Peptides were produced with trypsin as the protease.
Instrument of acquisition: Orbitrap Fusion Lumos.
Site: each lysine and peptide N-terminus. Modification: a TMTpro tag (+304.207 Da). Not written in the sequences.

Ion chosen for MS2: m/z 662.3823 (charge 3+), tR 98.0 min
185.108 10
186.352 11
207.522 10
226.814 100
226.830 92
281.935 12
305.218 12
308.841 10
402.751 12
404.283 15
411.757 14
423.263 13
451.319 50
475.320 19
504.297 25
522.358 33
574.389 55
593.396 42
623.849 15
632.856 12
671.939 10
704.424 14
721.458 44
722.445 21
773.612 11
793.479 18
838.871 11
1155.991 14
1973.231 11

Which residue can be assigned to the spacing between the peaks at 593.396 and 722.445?
The peaks are 129.049 apart, matching glutamate (E) with residue mass 129.043.

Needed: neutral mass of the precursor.
A neutral mass of 1984.125 Da follows from (m/z − 1.00728) × 3.

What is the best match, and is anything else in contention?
{"VAVFTQGANAEAAK": "99%"}

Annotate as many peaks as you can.
mz,ion
404.28,b1
451.32,y1
475.32,b2
522.36,y2
574.39,b3
593.40,y3
704.42,y4-H2O
721.46,b4
722.45,y4
793.48,y5

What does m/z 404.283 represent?
That's b1 at m/z 404.283, in other words the first residue (V), charge 1+.

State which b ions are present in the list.
b1, b2, b3 and b4.

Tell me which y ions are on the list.
y1, y2, y3, y4 and y5.

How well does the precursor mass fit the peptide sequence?
Error +0.6 ppm vs. calculated m/z 662.3819.